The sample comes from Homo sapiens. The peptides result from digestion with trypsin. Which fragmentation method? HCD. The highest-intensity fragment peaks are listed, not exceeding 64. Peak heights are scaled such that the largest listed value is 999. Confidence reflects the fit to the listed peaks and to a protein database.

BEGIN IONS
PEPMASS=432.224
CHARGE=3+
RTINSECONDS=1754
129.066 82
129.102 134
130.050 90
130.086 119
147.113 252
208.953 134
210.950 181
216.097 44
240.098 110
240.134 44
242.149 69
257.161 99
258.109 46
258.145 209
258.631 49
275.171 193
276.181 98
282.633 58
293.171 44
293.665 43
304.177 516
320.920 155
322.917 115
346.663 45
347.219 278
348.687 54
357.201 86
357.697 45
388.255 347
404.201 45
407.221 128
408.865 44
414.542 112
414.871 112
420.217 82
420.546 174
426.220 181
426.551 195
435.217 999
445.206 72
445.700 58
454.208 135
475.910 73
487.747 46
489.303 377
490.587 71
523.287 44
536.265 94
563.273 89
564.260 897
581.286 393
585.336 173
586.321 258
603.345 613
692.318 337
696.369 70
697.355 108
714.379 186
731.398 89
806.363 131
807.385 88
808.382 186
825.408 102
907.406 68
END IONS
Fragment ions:
mz,ion
147.11,y1 +K
275.17,y2 +Q
388.26,y3 +L
489.30,y4 +T
603.35,y5 +N
731.40,y6 +Q
304.18,b2 +RF
435.22,b3 +M
564.26,b4 +E
282.63,b4^2
692.32,b5 +Q
346.66,b5^2
806.36,b6 +N
907.41,b7 +T
454.21,b7^2
129.10,y1-18
130.09,y1-17
257.16,y2-18
258.15,y2-17
585.34,y5-18
586.32,y5-17
293.17,y5-18^2
293.67,y5-17^2
714.38,y6-17
357.20,y6-18^2
357.70,y6-17^2
445.21,b7-18^2
276.18,a2
407.22,a3
536.27,a4
426.22,prec-18^3
426.55,prec-17^3
216.10,internal-NT
240.10,internal-EQ-18
242.15,internal-LQ
258.11,internal-EQ
ID: RFMEQNTLQK
Assignment confidence: 99%
Modifications: none | Calculated mass: 1293.6500 Da | Bond coverage: 8 of 9 | Protein: Zinc finger protein 581 (ZNF581, Q9P0T4) | Location: 181-190 | Stretches of unproven order: R1-F2